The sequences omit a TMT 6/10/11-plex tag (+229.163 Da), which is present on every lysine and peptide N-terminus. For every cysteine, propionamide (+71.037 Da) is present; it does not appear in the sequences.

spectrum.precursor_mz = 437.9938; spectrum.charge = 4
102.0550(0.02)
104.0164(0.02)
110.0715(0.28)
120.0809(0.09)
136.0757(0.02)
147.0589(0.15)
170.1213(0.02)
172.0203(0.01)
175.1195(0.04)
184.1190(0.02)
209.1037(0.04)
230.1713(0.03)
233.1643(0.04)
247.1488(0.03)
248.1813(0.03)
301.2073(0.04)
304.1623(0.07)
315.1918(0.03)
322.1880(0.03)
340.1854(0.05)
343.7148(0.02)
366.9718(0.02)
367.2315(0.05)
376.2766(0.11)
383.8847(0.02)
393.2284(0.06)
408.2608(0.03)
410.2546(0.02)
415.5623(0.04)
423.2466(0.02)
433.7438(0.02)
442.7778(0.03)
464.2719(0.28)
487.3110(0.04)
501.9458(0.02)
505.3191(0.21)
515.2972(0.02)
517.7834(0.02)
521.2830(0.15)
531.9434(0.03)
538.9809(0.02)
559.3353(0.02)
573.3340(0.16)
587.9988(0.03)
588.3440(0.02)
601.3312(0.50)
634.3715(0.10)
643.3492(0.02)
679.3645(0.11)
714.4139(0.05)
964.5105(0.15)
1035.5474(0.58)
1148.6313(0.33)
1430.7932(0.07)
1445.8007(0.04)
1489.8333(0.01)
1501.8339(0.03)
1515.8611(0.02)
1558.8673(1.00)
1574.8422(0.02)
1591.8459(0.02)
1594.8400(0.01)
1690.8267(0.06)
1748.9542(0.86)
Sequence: AYHLACKEER
Estimated confidence: 99%
Formula: C71[13C]8H127N19[15N]2O21S
Calculated mass: 1747.9445 Da
Error: +0.9 ppm
Explained intensity: 56%
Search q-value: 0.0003
Source protein: Protein kinase C and casein kinase substrate in neurons protein 1 (Pacsin1, Q61644)
Residues: 156-165
Protein's organism: Mus musculus
Measured neutral mass: 1747.946 Da
Stretches of unproven order: C6-E8
Ion assignments: Imm-E = 102.0550; Imm-H = 110.0715; Imm-Y = 136.0757; y(1) = 175.1195; cleaved tag = 230.1713; b(1) = 301.2073; y(2) = 304.1623; HLA internal = 322.1880; b(5)++ = 393.2284; b(2) = 464.2719; KE internal = 487.3110; a(3) = 573.3340; b(3) = 601.3312; y(8)++ = 643.3492; b(4) = 714.4139; y(5) = 964.5105; y(6) = 1035.5474; y(7) = 1148.6313; b(8) = 1445.8007; b(9) = 1574.8422; parent = 1748.9542

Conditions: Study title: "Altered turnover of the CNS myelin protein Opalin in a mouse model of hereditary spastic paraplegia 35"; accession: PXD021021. The biological material was derived from Mus musculus. Sample conditions: material: brain myelin; mixed conditions: wild type and FA2H knockout at 6, 13 and 17 months. The peptides result from digestion with trypsin. Instrument for these spectra: LTQ Orbitrap Velos. Fragment peaks have been charge-reduced to 1+ wherever their charge could be determined.